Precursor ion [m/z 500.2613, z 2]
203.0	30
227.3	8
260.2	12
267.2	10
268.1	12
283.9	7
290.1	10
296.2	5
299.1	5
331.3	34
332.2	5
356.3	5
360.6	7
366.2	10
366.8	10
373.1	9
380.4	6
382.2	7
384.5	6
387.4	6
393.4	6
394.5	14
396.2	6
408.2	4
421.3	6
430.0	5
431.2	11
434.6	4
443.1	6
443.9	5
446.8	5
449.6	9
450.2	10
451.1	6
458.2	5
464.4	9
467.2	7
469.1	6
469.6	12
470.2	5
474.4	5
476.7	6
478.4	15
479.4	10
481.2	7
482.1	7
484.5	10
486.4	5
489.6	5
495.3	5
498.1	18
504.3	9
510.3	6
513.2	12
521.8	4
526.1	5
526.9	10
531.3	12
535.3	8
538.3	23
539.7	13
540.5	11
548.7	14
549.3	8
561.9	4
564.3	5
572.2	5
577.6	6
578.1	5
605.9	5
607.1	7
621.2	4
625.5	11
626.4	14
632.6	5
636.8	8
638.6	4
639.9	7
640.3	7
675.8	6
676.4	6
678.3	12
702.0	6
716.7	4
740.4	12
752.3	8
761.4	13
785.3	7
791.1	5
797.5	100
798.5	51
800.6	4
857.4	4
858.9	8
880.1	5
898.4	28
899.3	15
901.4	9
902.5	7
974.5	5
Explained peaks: y3 +AIK at 331.3, y4 +F at 478.4, y5 +F at 625.5, y6 +D at 740.4, y7 +G at 797.5, y8 +T at 898.4, b5-18 at 504.3, b3 or y2 at 260.2, y7 M+1 at 798.5, y8 M+1 at 899.3
Candidate: TTGDFFAIK
Confidence: 99%
Modifications: none | Chemical formula: C47H70N10O14 | Theoretical neutral mass: 998.5073 Da | Mass error: +0.7 ppm | Matched intensity: 29% | Backbone bonds with an ion: 6 of 8 | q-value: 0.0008 | Observed mass: 998.508 Da

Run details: The sample was sourced from Arabidopsis thaliana. Conditions of this sample: genotype: DCS6 overexpression (YFP tag); treatment: immunoprecipitation bait DCS6 (YFP tag). Proteins were proteolysed with trypsin. Spectra were recorded on Orbitrap Fusion using HCD fragmentation. Fragments were measured at unit resolution, so match them within 0.5 m/z.